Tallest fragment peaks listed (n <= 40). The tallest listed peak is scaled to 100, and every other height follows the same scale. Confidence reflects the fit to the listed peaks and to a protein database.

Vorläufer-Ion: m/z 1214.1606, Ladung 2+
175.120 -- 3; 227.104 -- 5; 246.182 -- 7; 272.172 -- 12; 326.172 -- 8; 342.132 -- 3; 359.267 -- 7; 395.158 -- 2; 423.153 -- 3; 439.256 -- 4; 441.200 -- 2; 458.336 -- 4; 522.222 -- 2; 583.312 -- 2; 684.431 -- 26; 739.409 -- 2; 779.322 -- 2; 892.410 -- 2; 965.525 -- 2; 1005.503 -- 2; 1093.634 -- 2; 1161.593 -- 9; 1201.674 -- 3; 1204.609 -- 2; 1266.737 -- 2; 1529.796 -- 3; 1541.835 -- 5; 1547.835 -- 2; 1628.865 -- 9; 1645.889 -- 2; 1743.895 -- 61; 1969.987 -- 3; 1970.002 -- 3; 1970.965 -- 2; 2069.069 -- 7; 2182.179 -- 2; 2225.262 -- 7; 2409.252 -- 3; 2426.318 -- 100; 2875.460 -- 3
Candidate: SDGYVEQIIRPTGLVDPEVIVK
Conf.: 99%
Elemental formula: C109H179N27O35
Calculated mass: 2426.3057 Da
Error: +0.4 ppm
Protein's organism: Streptomyces rimosus
Neutral mass: 2426.307 Da
Residues whose order the peaks leave open: S1-D2, G3-Y4, E6-Q7, P11-L14, P17-E18, V21-K22
Annotated peaks: 246.182 is y(2) +VK | 359.267 is y(3) +I | 458.336 is y(4) +V | 684.431 is y(6) +PE | 1266.737 is y(12) | 2225.262 is y(20) | 423.153 is b(4) | 522.222 is b(5) +V | 779.322 is b(7) +EQ | 892.410 is b(8) +I | 1005.503 is b(9) +I | 1161.593 is b(10) +R | 1529.796 is b(14) | 1628.865 is b(15) +V | 1743.895 is b(16) +D | 1969.987 is b(18) +PE | 2069.069 is b(19) +V | 395.158 is a(4) | 227.104 is int(PE) | 326.172 is int(PEV) | 342.132 is int(DPE) | 439.256 is int(PEVI) | 441.200 is int(VDPE) | 583.312 is int(PTGLVD)

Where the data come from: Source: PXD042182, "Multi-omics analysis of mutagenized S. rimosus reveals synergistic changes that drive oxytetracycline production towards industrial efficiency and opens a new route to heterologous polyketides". Organism: Streptomyces rimosus subsp. rimosus. The sample: material: cells. Proteins were cut into peptides with trypsin. Which instrument? Q Exactive HF. The peak lists were processed by MaxQuant, which moves fragments of known charge to their 1+ m/z.